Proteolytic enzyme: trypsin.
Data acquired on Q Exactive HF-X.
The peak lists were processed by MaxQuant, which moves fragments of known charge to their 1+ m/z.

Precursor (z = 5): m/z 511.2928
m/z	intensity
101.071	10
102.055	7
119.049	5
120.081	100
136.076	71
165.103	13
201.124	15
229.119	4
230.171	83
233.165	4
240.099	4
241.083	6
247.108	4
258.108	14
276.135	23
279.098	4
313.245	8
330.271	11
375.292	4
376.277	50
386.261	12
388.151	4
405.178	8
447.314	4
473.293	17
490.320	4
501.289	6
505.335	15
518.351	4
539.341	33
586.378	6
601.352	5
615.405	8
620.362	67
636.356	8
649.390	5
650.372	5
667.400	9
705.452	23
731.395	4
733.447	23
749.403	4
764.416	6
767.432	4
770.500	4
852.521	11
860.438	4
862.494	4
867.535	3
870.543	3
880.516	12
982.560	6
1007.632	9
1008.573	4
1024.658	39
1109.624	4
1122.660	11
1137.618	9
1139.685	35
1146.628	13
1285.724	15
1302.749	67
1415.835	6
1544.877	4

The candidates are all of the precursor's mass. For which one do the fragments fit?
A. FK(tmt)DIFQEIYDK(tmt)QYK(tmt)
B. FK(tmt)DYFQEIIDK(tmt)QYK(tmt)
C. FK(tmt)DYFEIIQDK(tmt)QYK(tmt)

Best fit: A
Tally of matched b and y ions: 14 for A, 7 for B and 8 for C.

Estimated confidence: 0.99
Fragment annotation: 101.071 [Q immonium], 102.055 [E immonium], 120.081 [F immonium], 136.076 [Y immonium], 201.124 [internal DI-CO], 229.119 [internal DI], 230.171 [whole tag], 240.099 [internal QE-H2O], 258.108 [internal QE], 276.135 [internal FQ], 279.098 [internal YD], 376.277 [y(1)], 405.178 [internal FQE], 473.293 [internal K(tmt)D], 505.335 [b(2)], 539.341 [y(2)], 586.378 [internal K(tmt)DI], 601.352 [internal DK(tmt)Q], 620.362 [b(3)], 636.356 [internal YDK(tmt)], 649.390 [y(3)-H2O], 650.372 [y(3)-NH3], 667.400 [y(3)], 705.452 [a(4)], 733.447 [b(4)], 764.416 [internal YDK(tmt)Q], 852.521 [a(5)], 880.516 [b(5)], 1007.632 [y(4)-NH3], 1008.573 [b(6)], 1024.658 [y(4)], 1109.624 [a(7)], 1122.660 [y(5)-NH3], 1137.618 [b(7)], 1139.685 [y(5)], 1285.724 [y(6)-NH3], 1302.749 [y(6)], 1415.835 [y(7)], 1544.877 [y(8)]